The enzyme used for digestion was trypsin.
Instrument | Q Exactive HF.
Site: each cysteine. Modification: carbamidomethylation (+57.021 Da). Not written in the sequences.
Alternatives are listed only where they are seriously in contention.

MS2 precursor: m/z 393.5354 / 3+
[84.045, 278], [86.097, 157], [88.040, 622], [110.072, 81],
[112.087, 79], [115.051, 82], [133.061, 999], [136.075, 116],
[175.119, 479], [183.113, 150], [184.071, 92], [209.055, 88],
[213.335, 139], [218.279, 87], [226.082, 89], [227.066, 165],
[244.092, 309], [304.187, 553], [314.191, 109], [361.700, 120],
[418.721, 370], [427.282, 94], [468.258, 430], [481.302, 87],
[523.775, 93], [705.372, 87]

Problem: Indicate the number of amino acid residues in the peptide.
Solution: Residues: 9.

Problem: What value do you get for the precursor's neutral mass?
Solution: 1177.584 Da; that is (m/z − 1.00728) times 3.

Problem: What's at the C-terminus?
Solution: Arginine (R)

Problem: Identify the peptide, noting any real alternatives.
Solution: {"DQVNDYLRR": "99%"}

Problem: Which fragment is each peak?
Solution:
84.05	imm. Q-NH3
86.10	imm. L/I
88.04	a1+
112.09	imm. R-NH3
136.08	imm. Y
175.12	y1+
226.08	b2-H2O+
227.07	b2-NH3+
244.09	b2+
304.19	y4++
314.19	y2-NH3+
361.70	y5++
418.72	y6++
427.28	y3-NH3+
468.26	y7++
523.78	y8-NH3++
705.37	y5-NH3+